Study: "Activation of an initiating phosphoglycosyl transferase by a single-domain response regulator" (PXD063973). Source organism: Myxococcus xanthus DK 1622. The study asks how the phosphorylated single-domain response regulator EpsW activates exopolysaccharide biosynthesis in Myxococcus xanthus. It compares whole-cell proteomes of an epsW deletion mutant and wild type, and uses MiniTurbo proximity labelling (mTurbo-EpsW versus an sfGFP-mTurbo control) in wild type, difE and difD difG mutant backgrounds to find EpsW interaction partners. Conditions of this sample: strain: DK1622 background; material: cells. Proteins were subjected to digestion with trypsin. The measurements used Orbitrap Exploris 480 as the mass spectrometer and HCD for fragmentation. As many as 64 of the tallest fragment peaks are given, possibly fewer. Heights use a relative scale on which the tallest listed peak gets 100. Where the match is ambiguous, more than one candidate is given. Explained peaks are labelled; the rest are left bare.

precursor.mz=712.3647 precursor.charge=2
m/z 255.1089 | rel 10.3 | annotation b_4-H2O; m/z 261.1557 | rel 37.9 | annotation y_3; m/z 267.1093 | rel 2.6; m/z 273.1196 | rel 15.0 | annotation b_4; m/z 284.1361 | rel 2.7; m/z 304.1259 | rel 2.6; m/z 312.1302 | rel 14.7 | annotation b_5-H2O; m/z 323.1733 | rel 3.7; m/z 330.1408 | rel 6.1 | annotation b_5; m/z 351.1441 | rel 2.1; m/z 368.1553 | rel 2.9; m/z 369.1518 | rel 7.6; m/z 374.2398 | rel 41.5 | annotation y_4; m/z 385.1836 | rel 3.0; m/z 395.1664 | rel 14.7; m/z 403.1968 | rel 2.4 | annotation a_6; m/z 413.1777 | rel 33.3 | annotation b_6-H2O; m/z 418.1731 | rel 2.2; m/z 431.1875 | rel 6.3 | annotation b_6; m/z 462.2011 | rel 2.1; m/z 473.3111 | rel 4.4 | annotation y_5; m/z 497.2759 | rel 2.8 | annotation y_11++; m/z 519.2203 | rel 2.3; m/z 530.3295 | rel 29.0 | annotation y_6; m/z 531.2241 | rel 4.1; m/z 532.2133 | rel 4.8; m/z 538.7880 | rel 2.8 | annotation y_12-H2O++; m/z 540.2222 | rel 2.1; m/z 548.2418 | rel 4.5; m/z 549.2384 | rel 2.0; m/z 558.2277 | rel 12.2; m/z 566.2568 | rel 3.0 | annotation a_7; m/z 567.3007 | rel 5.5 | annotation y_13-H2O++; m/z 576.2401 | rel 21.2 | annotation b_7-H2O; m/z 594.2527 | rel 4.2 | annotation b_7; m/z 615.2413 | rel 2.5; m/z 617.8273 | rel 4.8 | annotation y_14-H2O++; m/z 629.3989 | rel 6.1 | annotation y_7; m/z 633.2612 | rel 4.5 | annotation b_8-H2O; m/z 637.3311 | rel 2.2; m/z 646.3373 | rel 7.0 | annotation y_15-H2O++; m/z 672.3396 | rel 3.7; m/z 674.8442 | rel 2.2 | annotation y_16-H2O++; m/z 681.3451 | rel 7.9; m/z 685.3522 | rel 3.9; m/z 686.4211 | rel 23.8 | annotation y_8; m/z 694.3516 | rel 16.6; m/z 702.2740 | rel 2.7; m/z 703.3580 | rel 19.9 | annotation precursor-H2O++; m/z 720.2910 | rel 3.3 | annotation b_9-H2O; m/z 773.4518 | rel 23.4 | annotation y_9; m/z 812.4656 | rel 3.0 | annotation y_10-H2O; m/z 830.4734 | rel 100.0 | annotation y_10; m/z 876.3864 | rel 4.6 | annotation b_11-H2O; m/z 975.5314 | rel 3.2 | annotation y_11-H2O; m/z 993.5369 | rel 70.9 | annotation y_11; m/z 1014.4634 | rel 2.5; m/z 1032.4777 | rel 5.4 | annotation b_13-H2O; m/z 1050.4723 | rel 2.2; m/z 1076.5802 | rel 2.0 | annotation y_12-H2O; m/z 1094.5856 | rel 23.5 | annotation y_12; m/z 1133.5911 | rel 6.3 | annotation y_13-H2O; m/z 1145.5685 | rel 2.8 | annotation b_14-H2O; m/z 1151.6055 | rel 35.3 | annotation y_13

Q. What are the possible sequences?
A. GGGTGTYGSGVGVLGGK, probability 99%

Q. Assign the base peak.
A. The signal at m/z 830.4734 is annotated y_10: the last 10 residues (GSGVGVLGGK), charge 1+.